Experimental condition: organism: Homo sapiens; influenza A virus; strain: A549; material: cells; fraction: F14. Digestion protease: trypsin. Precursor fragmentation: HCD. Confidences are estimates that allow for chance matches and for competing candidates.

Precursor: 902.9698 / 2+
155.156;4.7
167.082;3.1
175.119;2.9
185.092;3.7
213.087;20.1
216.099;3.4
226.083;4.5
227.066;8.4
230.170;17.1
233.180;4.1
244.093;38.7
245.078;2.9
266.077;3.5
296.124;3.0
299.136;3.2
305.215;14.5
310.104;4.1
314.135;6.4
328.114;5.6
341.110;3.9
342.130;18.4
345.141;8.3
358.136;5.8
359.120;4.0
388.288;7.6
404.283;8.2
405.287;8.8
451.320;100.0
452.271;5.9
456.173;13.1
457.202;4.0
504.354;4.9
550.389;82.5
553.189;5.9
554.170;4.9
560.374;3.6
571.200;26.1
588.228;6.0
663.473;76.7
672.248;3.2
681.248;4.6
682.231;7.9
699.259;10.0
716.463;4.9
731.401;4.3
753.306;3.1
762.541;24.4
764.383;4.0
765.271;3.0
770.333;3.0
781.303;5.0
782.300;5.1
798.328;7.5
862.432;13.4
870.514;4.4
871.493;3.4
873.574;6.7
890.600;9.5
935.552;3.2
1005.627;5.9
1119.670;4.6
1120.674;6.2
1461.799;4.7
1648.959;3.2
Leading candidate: DQTPDENDQVIVK[+304.2071]
Probability: 99%
Molecular formula: C70[13C]7H126N18[15N]2O29
Theoretical neutral mass: 1803.9175 Da
Matched intensity: 74%
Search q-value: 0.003
From protein: Insulin-like growth factor 2 mRNA-binding protein 1 (IGF2BP1, Q9NZI8)
Position in protein: 526-538
Taxon: Homo sapiens
Precursor neutral mass: 1803.925 Da
Residues the ladder does not order: D1-Q2, P4-E6
Peaks accounted for: 451.320 = y1 | 550.389 = y2 | 663.473 = y3 | 762.541 = y4 | 890.600 = y5 | 1005.627 = y6 | 1119.670 = y7 | 244.093 = b2 | 345.141 = b3 | 873.574 = y5-NH3 | 226.083 = b2-H2O | 227.066 = b2-NH3 | 328.114 = b3-NH3 | 782.300 = b7-H2O | 216.099 = a2 | 185.092 = int. PD-CO | 213.087 = int. PD | 245.078 = int. DE | 296.124 = int. TPD-H2O | 314.135 = int. TPD | 341.110 = int. DEN-H2O | 342.130 = int. PDE | 358.136 = int. NDQ | 359.120 = int. DEN | 456.173 = int. PDEN | 457.202 = int. NDQV | 571.200 = int. PDEND | 699.259 = int. PDENDQ | 305.215 = whole tag | 1120.674 = y7 isotope